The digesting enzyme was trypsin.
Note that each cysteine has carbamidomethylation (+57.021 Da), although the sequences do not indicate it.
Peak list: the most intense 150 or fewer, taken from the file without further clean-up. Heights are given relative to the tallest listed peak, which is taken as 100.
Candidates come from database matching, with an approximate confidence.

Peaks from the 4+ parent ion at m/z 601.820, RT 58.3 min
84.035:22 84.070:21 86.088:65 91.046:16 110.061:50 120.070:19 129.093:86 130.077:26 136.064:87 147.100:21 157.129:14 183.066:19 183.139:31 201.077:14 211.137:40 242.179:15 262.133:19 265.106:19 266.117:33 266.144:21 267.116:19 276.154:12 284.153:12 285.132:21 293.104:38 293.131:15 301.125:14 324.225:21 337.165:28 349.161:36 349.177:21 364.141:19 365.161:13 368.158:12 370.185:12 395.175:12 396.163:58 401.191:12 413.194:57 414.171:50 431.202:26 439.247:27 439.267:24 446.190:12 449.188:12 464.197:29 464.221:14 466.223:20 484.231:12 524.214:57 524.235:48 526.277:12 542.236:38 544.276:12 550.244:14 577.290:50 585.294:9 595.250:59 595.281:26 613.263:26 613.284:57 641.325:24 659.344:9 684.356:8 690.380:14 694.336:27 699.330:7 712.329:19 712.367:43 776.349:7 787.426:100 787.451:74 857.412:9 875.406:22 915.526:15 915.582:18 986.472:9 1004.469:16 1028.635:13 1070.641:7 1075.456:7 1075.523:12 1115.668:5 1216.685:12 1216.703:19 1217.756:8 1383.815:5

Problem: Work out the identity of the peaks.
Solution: [(262.133, "y2"), (349.177, "y3"), (464.197, "y4"), (577.290, "y5"), (690.380, "y6"), (787.426, "y7"), (915.526, "y8"), (1028.635, "y9"), (1115.668, "y10"), (1216.685, "y11"), (414.171, "b3"), (542.236, "b4"), (613.263, "b5"), (712.329, "b6"), (875.406, "b7"), (1004.469, "b8"), (1075.456, "b9"), (446.190, "y4-H2O"), (337.165, "y6-NH3++"), (1383.815, "y13-NH3"), (396.163, "b3-H2O"), (524.235, "b4-H2O"), (595.250, "b5-H2O"), (694.336, "b6-H2O"), (857.412, "b7-H2O"), (986.472, "b8-H2O"), (684.356, "a6"), (324.225, "internal PLL"), (413.194, "internal FHQ"), (484.231, "internal FHQA"), (641.325, "internal PLLDSD")]

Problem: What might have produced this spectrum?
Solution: EFHQAVYEAITSLKPLLDSDK
How sure: 99%

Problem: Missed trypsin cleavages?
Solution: Zero missed sites.

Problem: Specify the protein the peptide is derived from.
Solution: NADP-specific glutamate dehydrogenase (gdhA, P55990, Helicobacter pylori), residues 19 to 39.